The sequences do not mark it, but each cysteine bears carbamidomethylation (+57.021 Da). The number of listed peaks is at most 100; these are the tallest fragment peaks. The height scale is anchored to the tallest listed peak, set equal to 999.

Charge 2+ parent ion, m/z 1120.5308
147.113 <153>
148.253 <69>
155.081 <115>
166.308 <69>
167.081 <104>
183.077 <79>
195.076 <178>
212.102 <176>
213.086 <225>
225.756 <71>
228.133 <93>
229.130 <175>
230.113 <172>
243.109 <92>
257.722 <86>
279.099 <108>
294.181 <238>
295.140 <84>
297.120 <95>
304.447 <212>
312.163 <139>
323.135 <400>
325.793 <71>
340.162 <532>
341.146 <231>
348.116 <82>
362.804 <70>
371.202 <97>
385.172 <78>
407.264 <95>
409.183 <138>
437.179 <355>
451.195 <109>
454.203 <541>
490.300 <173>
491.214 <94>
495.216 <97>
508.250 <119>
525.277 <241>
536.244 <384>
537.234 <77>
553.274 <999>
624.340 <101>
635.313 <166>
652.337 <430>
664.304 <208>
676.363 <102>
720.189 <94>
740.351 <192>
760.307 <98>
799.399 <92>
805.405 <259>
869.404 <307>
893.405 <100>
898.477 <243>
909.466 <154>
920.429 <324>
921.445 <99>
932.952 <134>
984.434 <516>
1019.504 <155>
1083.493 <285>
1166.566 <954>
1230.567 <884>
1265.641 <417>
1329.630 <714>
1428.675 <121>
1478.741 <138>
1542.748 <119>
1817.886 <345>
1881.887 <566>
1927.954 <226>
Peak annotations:
m/z 147.113: y1
m/z 294.181: y2
m/z 407.264: y3
m/z 869.404: y7
m/z 984.434: y8
m/z 1083.493: y9
m/z 1230.567: y10
m/z 1329.630: y11
m/z 1542.748: y13
m/z 1881.887: y17
m/z 490.300: y4-CH4SO
m/z 676.363: y6-CH4SO
m/z 805.405: y7-CH4SO
m/z 920.429: y8-CH4SO
m/z 1019.504: y9-CH4SO
m/z 1166.566: y10-CH4SO
m/z 1265.641: y11-CH4SO
m/z 1478.741: y13-CH4SO
m/z 932.952: y17-NH3++
m/z 213.086: b2-H2O
m/z 341.146: b3-H2O
m/z 495.216: b5-H2O
m/z 893.405: b9-H2O
m/z 212.102: internal PGG
m/z 243.109: internal GGQ
m/z 340.162: internal QPGG
m/z 454.203: internal PGGQN
m/z 491.214: internal FVDE
m/z 537.234: internal EM[Oxidation]IF
m/z 553.274: internal PGGQNV
Proposed sequence: ETQPGGQNVVFVDEGEM[Oxidation]IFK, 0.99
Formula: C98H150N24O34S
Error: +0.2 ppm
Bonds covered: 10 of 19
Species: Homo sapiens
Neutral mass: 2239.047 Da

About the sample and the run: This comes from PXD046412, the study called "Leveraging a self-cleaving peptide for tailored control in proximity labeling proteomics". Organism: Homo sapiens. Conditions of this sample: material: cells; extract: streptavidin pull-down of biotinylated proteins. Cleavage enzyme: trypsin. Source instrument: Q Exactive HF. Note that fragments of known charge are reported as if singly charged.